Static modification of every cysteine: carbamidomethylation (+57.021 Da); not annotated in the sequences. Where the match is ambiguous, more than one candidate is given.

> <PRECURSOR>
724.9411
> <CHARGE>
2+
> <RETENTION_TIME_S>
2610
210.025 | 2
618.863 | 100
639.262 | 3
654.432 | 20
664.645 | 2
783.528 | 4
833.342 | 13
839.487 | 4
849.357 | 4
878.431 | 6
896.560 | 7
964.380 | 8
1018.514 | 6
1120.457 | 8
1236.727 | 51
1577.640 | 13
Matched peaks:
| m/z | ion |
|---|---|
| 654.432 | y6 |
| 896.560 | y8 |
| 1236.727 | y11 |
| 618.863 | y11++ |
Ranked matches:
* LVPGWNKPIIVGR: 0.90
Modifications: none
Chemical formula: C69H113N19O15
Theoretical neutral mass: 1447.8664 Da
Share of listed intensity explained: 71%
Bonds covered: 3 of 12
Organism: Clavibacter nebraskensis
Neutral mass: 1447.868 Da
Residues whose order the peaks leave open: L1-V2, P3-W5, N6-K7, P8-R13

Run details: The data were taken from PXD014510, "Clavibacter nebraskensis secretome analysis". The sample comes from Clavibacter nebraskensis NCPPB 2581. Secretomes of a highly aggressive and a weakly aggressive Clavibacter nebraskensis strain were compared after growth in host (corn) and non-host (tomato) xylem sap. The design crosses two strains with two xylem sap media, with biological replicates, analysed by bottom-up proteomics. Recorded for this sample: material: bacterial secretome; strain: DOAB232 (weakly aggressive); medium: tomato xylem sap (non-host). Peptides were produced with trypsin as the protease. Run on Q Exactive.